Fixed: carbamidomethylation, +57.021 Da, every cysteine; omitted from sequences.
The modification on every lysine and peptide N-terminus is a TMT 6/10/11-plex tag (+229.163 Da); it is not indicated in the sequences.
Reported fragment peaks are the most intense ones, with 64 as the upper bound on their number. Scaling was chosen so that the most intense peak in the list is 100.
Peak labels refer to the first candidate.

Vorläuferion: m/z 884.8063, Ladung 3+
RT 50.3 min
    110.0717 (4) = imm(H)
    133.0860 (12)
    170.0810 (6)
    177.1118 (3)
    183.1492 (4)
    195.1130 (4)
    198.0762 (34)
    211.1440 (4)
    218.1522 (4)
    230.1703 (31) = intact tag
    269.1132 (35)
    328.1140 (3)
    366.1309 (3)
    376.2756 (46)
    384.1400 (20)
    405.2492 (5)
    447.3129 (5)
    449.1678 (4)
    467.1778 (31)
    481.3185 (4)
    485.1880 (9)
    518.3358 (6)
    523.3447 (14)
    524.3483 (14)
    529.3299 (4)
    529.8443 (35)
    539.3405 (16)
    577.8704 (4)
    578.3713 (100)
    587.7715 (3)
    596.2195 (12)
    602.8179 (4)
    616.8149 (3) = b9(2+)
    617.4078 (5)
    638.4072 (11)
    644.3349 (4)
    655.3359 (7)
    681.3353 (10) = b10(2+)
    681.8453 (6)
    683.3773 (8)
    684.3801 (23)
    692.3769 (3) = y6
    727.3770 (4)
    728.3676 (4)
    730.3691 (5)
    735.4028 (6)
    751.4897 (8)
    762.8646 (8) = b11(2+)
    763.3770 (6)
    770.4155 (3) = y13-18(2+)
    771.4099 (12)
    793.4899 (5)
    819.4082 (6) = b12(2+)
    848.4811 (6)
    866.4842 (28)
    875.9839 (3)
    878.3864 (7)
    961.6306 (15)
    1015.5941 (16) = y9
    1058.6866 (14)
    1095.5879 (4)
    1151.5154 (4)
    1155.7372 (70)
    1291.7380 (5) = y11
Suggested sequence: IAN[+0.9840]DHSLNHEYLPILGLAEFR
Certainty: about even, 60%
Alternatives: another sequence or form - about even, 40%
Precursor neutral mass: 2651.397 Da

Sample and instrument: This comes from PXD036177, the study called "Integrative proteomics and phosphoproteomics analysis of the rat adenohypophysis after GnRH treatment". Sample source (organism): Rattus norvegicus. The sample: material: adenohypophysis; multiplexed conditions: negative control and GnRH (gonadorelin) treated. The sample was digested using trypsin. Fragmentation by HCD; spectra measured on Q Exactive HF.